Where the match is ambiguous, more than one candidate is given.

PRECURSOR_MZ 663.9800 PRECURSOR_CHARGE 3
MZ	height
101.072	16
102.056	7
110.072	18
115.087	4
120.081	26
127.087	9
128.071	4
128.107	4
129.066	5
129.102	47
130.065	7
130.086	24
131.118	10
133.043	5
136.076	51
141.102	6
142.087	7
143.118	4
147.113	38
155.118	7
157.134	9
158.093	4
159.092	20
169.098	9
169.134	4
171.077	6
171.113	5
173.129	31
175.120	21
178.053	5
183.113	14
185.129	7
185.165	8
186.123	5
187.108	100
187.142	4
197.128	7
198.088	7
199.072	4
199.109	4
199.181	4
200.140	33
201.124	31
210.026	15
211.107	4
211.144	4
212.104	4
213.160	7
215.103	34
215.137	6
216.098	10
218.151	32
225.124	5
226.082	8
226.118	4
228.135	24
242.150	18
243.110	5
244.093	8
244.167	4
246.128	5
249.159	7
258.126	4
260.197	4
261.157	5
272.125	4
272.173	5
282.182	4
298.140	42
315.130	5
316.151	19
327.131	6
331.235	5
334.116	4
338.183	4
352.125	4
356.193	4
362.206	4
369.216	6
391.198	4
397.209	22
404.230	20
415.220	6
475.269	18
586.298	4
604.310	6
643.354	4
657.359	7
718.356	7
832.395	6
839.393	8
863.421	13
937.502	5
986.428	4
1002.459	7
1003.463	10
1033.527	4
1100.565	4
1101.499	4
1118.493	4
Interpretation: DVTVLQNTDGNNNEAWAK at M+1
Estimated confidence: 50%
Not ruled out: DVTVLQ(deam)NTDGNNNEAWAK - 25%; DVTVLQN(deam)TDGNNNEAWAK - 15%
Taxon: Homo sapiens
Labelled peaks (first sequence): 101.072 [immonium Q] | 102.056 [immonium E] | 129.102 [y1-H2O] | 130.086 [y1-NH3] | 147.113 [y1] | 159.092 [immonium W] | 187.108 [a2] | 200.140 [y2-H2O] | 201.124 [y2-NH3] | 215.103 [b2] | 218.151 [y2] | 298.140 [b3-H2O] | 315.130 [NEA internal] | 316.151 [b3] | 356.193 [LQN internal] | 397.209 [b4-H2O] | 404.230 [y3] | 415.220 [b4] | 475.269 [y4] | 586.298 [y5-H2O] | 604.310 [y5] | 718.356 [y6] | 832.395 [y7] | 986.428 [y9-NH3] | 1003.463 [y9] | 1118.493 [y10]

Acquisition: The biological material was derived from Homo sapiens. Conditions of this sample: material: ejaculated spermatozoa. Digestion was done with trypsin. Fragment ions were generated by HCD.